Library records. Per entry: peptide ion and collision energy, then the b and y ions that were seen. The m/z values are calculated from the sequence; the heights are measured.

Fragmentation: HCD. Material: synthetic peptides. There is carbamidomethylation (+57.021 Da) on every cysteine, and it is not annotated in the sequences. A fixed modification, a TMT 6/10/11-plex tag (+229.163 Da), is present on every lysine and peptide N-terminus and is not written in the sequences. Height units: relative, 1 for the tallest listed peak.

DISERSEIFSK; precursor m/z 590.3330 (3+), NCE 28
305.692 = 0.09 <y_3(2+)>
345.197 = 0.54 <b_1>
376.276 = 0.26 <y_1>
415.732 = 0.43 <b_5(2+)>
458.281 = 0.13 <b_2>
459.248 = 0.12 <b_6(2+)>
463.308 = 0.65 <y_2>
523.769 = 1.00 <b_7(2+)>
545.313 = 0.16 <b_3>
548.322 = 0.69 <y_7(2+)>
610.376 = 0.98 <y_3>
653.846 = 0.13 <b_9(2+)>
656.359 = 0.14 <y_9(2+)>
674.356 = 0.28 <b_4>
697.362 = 0.05 <b_10(2+)>
712.901 = 0.38 <y_10(2+)>
723.460 = 0.40 <y_4>
852.503 = 0.09 <y_5>
939.535 = 0.13 <y_6>

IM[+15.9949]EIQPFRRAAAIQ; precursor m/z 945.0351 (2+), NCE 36
147.076 = 0.29 <y_1>
260.160 = 0.14 <y_2>
343.254 = 1.00 <b_1>
579.331 = 0.07 <y_10(2+)>
619.332 = 0.14 <b_3>
629.373 = 0.29 <y_6>
635.873 = 0.79 <y_11(2+)>
700.394 = 0.36 <y_12(2+)>
785.474 = 0.07 <y_7>
815.458 = 0.14 <b_12(2+)>
860.475 = 0.21 <b_5>
872.000 = 0.14 <b_13(2+)>
1029.595 = 0.21 <y_9>
1157.654 = 0.14 <y_10>
1270.738 = 0.14 <y_11>

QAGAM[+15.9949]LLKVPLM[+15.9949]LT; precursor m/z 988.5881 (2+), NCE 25
358.229 = 0.23 <b_1>
380.185 = 0.05 <y_3>
429.266 = 0.16 <b_2>
486.287 = 0.05 <b_3>
557.324 = 0.10 <b_4>
590.322 = 0.75 <y_5>
644.397 = 0.22 <b_8(2+)>
689.390 = 0.15 <y_6>
693.931 = 1.00 <b_9(2+)>
704.360 = 0.06 <b_5>
742.457 = 0.03 <b_10(2+)>
798.999 = 0.26 <b_11(2+)>
809.977 = 0.01 <y_13(2+)>
817.444 = 0.09 <b_6>
872.517 = 0.38 <b_12(2+)>
929.059 = 0.70 <b_13(2+)>
930.528 = 0.15 <b_7>
1046.648 = 0.13 <y_7>
1159.732 = 0.07 <y_8>
1272.816 = 0.04 <y_9>
1287.786 = 0.13 <b_8>
1386.854 = 0.49 <b_9>
1419.852 = 0.03 <y_10>
1483.907 = 0.02 <b_10>
1490.889 = 0.02 <y_11>
1547.910 = 0.04 <y_12>
1618.947 = 0.05 <y_13>

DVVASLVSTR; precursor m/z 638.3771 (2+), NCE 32
175.119 = 1.00 <y_1>
276.167 = 0.16 <y_2>
345.197 = 0.64 <b_1>
363.199 = 0.09 <y_3>
444.266 = 0.36 <b_2>
462.267 = 0.06 <y_4>
543.334 = 0.37 <b_3>
575.351 = 0.07 <y_5>
614.371 = 0.26 <b_4>
662.383 = 0.20 <y_6>
701.403 = 0.47 <b_5>
733.420 = 0.49 <y_7>
814.487 = 0.55 <b_6>
832.489 = 0.49 <y_8>
913.556 = 0.48 <b_7>
931.557 = 0.91 <y_9>
1000.588 = 0.23 <b_8>
1101.635 = 0.14 <b_9>

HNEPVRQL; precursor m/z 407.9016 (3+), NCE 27
132.102 = 0.02 <y_1>
184.118 = 0.05 <b_1(2+)>
241.140 = 0.44 <b_2(2+)>
305.661 = 0.54 <b_3(2+)>
306.695 = 0.34 <y_5(2+)>
354.187 = 0.08 <b_4(2+)>
367.229 = 0.39 <b_1>
416.262 = 0.11 <y_3>
481.272 = 0.25 <b_2>
481.772 = 0.02 <b_6(2+)>
515.330 = 0.15 <y_4>
545.801 = 0.04 <b_7(2+)>
610.315 = 0.14 <b_3>
612.383 = 1.00 <y_5>
741.425 = 0.04 <y_6>

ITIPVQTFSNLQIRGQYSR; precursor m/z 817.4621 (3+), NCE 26
175.119 = 0.40 <y_1>
343.254 = 0.50 <b_1>
444.302 = 0.50 <b_2>
557.386 = 0.80 <b_3>
610.294 = 0.20 <y_5>
753.507 = 0.30 <b_5>
881.566 = 0.10 <b_6>
947.500 = 1.00 <y_16(2+)>
1004.042 = 0.20 <y_17(2+)>
1054.566 = 0.50 <y_18(2+)>
1138.634 = 0.20 <b_18(2+)>

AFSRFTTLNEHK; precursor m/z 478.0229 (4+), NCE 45
257.171 = 0.22 <y_2(2+)>
301.207 = 0.21 <b_1>
346.208 = 0.17 <b_4(2+)>
376.276 = 1.00 <y_1>
419.742 = 0.02 <b_5(2+)>
435.256 = 0.01 <y_5(2+)>
448.276 = 0.17 <b_2>
470.266 = 0.06 <b_6(2+)>
485.780 = 0.02 <y_6(2+)>
513.335 = 0.23 <y_2>
520.790 = 0.12 <b_7(2+)>
535.308 = 0.09 <b_3>
536.303 = 0.04 <y_7(2+)>
577.332 = 0.06 <b_8(2+)>
634.353 = 0.12 <b_9(2+)>
642.377 = 0.03 <y_3>
691.409 = 0.02 <b_4>
698.875 = 0.02 <b_10(2+)>
756.420 = 0.04 <y_4>
767.404 = 0.02 <b_11(2+)>
869.504 = 0.01 <y_5>
939.525 = 0.01 <b_6>
970.552 = 0.02 <y_6>
1040.573 = 0.03 <b_7>

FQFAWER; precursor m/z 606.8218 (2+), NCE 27
175.119 = 1.00 <y_1>
304.162 = 0.03 <y_2>
377.239 = 0.20 <b_1>
490.241 = 0.03 <y_3>
505.297 = 0.14 <b_2>
561.278 = 0.07 <y_4>
652.366 = 0.10 <b_3>
708.346 = 0.07 <y_5>
723.403 = 0.33 <b_4>
836.405 = 0.10 <y_6>
909.482 = 0.18 <b_5>
1038.525 = 0.33 <b_6>

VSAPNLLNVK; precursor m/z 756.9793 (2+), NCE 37
329.239 = 0.78 <b_1>
376.276 = 0.78 <y_1>
416.271 = 1.00 <b_2>
475.344 = 0.42 <y_2>
487.308 = 0.91 <b_3>
513.829 = 0.02 <y_7(2+)>
584.361 = 0.03 <b_4>
589.387 = 0.65 <y_3>
698.403 = 0.46 <b_5>
702.471 = 0.35 <y_4>
811.488 = 0.39 <b_6>
815.555 = 0.17 <y_5>
924.572 = 0.26 <b_7>
929.598 = 0.08 <y_6>
1026.651 = 0.76 <y_7>
1038.615 = 0.29 <b_8>
1097.688 = 0.13 <y_8>
1137.683 = 0.12 <b_9>
1184.720 = 0.32 <y_9>

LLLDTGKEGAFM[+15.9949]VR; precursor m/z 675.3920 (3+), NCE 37
175.119 = 0.72 <y_1>
274.187 = 0.14 <y_2>
343.254 = 0.77 <b_1>
421.223 = 0.01 <y_3>
456.338 = 0.52 <b_2>
569.422 = 0.26 <b_3>
600.392 = 0.22 <b_7(2+)>
620.339 = 0.04 <y_9(2+)>
664.913 = 0.28 <b_8(2+)>
670.863 = 0.38 <y_10(2+)>
684.449 = 1.00 <b_4>
693.424 = 0.29 <b_9(2+)>
728.942 = 0.67 <b_10(2+)>
784.919 = 0.09 <y_12(2+)>
802.477 = 0.48 <b_11(2+)>
825.392 = 0.03 <y_7>
841.461 = 0.12 <y_13(2+)>
842.518 = 0.04 <b_6>
875.994 = 0.09 <b_12(2+)>
925.529 = 0.06 <b_13(2+)>

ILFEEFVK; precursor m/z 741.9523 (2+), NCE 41
343.254 = 0.97 <b_1>
376.276 = 1.00 <y_1>
456.338 = 0.56 <b_2>
475.344 = 0.27 <y_2>
603.407 = 0.18 <b_3>
622.413 = 0.18 <y_3>
732.449 = 0.22 <b_4>
751.455 = 0.13 <y_4>
861.492 = 0.26 <b_5>
880.498 = 0.09 <y_5>
1008.560 = 0.10 <b_6>
1027.566 = 0.06 <y_6>
1140.650 = 0.04 <y_7>

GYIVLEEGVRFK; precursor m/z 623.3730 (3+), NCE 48
287.192 = 0.52 <b_1>
340.226 = 0.02 <y_3(2+)>
376.276 = 0.42 <y_1>
389.760 = 0.01 <y_4(2+)>
418.271 = 0.15 <y_5(2+)>
450.255 = 1.00 <b_2>
482.793 = 0.06 <y_6(2+)>
523.344 = 0.36 <y_2>
547.314 = 0.01 <y_7(2+)>
563.339 = 0.90 <b_3>
653.390 = 0.02 <y_9(2+)>
662.407 = 0.70 <b_4>
775.492 = 0.13 <b_5>
835.535 = 0.05 <y_5>
904.534 = 0.08 <b_6>
964.578 = 0.03 <y_6>
1033.577 = 0.04 <b_7>
1090.598 = 0.02 <b_8>
1093.620 = 0.03 <y_7>
1189.667 = 0.03 <b_9>
1206.704 = 0.06 <y_8>
1305.773 = 0.03 <y_9>

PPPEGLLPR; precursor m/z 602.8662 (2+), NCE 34
175.119 = 0.31 <y_1>
272.172 = 0.36 <y_2>
327.223 = 0.15 <b_1>
385.256 = 0.09 <y_3>
424.276 = 0.03 <b_2>
439.758 = 0.07 <y_8(2+)>
498.340 = 0.03 <y_4>
555.361 = 0.72 <y_5>
650.371 = 0.35 <b_4>
707.393 = 0.35 <b_5>
781.457 = 0.25 <y_7>
820.477 = 0.58 <b_6>
878.509 = 1.00 <y_8>
933.561 = 0.44 <b_7>

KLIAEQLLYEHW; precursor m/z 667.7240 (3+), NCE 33
205.097 = 0.05 <y_1>
294.218 = 0.04 <b_1(2+)>
342.156 = 0.44 <y_2>
350.760 = 0.10 <b_2(2+)>
407.302 = 0.15 <b_3(2+)>
442.820 = 0.07 <b_4(2+)>
471.199 = 0.06 <y_3>
507.342 = 0.14 <b_5(2+)>
571.371 = 0.66 <b_6(2+)>
587.428 = 0.02 <b_1>
627.913 = 1.00 <b_7(2+)>
634.262 = 0.04 <y_4>
684.455 = 0.76 <b_8(2+)>
700.512 = 0.01 <b_2>
747.346 = 0.02 <y_5>
765.987 = 0.18 <b_9(2+)>
813.596 = 0.01 <b_3>
830.508 = 0.23 <b_10(2+)>
884.633 = 0.01 <b_4>
1013.676 = 0.02 <b_5>
1141.734 = 0.02 <b_6>
1188.568 = 0.01 <y_9>
1254.819 = 0.02 <b_7>
1367.903 = 0.01 <b_8>